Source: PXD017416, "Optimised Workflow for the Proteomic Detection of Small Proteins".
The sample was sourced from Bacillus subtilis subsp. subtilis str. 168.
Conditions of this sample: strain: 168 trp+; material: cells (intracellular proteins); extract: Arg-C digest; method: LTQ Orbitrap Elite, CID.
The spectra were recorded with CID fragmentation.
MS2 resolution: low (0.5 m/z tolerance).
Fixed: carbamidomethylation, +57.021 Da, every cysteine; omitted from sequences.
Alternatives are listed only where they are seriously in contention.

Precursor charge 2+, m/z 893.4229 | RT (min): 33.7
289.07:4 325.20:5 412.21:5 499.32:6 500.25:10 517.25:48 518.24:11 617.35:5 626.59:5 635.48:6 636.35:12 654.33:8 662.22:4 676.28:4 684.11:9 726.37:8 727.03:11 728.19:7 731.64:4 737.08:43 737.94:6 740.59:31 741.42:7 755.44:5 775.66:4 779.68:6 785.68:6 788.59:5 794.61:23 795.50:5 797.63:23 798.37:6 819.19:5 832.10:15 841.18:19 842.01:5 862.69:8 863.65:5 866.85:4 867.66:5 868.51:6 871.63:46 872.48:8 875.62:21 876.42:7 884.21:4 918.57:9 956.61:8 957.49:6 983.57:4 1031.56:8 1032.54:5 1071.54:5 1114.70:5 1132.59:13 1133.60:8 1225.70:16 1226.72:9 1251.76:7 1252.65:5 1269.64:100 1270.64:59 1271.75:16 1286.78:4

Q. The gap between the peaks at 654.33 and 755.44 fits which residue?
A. The spacing of 101.11 matches threonine (T), whose residue mass is 101.05.

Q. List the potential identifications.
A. TPDGEFRDITHPINSS, probability 0.99

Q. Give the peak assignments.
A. 289.07 y3-H2O, 499.32 y5-H2O, 500.25 b5, 517.25 y5, 518.24 y5 M+1, 636.35 y6-H2O, 654.33 y6, 684.11 b12²⁺, 737.08 y13²⁺, 740.59 b13²⁺, 755.44 y7, 794.61 y14²⁺, 797.63 b14²⁺, 832.10 b15-H2O²⁺, 841.18 b15²⁺, 868.51 y8, 918.57 b8, 983.57 y9, 1031.56 b9, 1032.54 b9 M+1, 1114.70 b10-H2O, 1132.59 b10, 1133.60 b10 M+1, 1251.76 b11-H2O, 1269.64 b11, 1270.64 b11 M+1, 1286.78 y11

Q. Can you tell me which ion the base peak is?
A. m/z 1269.64, ion b11, the first 11 residues (TPDGEFRDITH), charge 1+.

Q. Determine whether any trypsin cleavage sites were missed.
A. 1, namely after R7.